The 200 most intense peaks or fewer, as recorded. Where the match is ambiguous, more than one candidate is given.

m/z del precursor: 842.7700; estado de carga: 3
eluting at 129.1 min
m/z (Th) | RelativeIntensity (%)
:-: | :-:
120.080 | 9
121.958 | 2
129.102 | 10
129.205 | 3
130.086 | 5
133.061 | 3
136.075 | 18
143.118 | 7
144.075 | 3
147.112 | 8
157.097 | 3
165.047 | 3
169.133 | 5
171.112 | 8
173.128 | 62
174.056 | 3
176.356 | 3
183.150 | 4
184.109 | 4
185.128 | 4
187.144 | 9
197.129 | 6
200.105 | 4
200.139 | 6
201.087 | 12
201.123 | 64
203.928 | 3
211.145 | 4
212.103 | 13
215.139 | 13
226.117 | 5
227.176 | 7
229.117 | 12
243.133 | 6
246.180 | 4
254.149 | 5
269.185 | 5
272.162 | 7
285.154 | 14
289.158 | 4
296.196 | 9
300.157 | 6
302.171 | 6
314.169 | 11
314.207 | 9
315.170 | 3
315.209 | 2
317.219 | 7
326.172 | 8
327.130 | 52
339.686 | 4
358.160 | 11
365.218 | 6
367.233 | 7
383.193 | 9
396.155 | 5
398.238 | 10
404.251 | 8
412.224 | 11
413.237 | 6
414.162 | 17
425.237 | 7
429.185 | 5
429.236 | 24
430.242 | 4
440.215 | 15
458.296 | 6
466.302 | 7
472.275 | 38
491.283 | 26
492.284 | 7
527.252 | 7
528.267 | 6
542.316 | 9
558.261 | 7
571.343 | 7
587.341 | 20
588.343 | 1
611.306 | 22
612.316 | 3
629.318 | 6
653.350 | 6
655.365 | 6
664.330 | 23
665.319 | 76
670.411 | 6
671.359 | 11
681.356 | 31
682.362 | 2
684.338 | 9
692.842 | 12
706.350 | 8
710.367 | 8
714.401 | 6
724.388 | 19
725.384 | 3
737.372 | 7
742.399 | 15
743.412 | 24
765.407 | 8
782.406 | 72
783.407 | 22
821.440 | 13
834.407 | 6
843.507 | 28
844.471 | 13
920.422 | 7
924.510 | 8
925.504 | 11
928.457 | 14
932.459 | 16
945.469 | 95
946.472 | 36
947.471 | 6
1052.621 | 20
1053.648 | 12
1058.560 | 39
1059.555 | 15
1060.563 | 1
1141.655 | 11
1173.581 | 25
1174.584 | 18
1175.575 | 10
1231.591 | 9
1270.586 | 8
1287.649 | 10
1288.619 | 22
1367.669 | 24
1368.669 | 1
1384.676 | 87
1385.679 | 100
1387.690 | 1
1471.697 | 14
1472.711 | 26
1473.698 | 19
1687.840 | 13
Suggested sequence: SLLDIEAVTLSTNDLYTWSSGIK
Probability: 0.99
Elemental formula: C113H180N26O39
Monoisotopic mass: 2525.2901 Da
Error: -0.8 ppm
Bonds covered: 12 of 22
From protein: Orotate phosphoribosyltransferase (pyrE, A0AAW4Y3V1)
Protein positions: 8-30
Precursor neutral mass: 2525.288 Da
Residues whose order the peaks leave open: S1-L2, V8-L10, T12-W18, G21-I22
Fragment matches:
- 147.112: y(1)
- 317.219: y(3)
- 404.251: y(4)
- 491.283: y(5)
- 1384.676: y(12)
- 692.842: y(12)^2
- 1471.697: y(13)
- 201.123: b(2)
- 314.207: b(3)
- 429.236: b(4)
- 542.316: b(5)
- 671.359: b(6)
- 742.399: b(7)
- 129.102: y(1)-H2O
- 130.086: y(1)-NH3
- 684.338: y(12)-NH3^2
- 834.407: y(15)-H2O^2
- 296.196: b(3)-H2O
- 653.350: b(6)-H2O
- 724.388: b(7)-H2O
- 924.510: b(9)-H2O
- 173.128: a(2)
- 714.401: a(7)
- 254.149: internal AVT-H2O
- 272.162: internal AVT
- 300.157: internal EAV
- 302.171: internal TLS
- 314.169: internal IEA
- 358.160: internal DIE
- 413.237: internal IEAV
- 136.075: Imm-Y
- 315.170: internal IEA M+1
- 315.209: b(3) M+1
- 430.242: b(4) M+1
- 492.284: y(5) M+1
- 1385.679: y(12) M+1

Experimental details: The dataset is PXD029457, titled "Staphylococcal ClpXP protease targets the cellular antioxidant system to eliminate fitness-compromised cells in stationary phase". This one is from Staphylococcus aureus. Cleaved with trypsin. MS used: Orbitrap Fusion Lumos.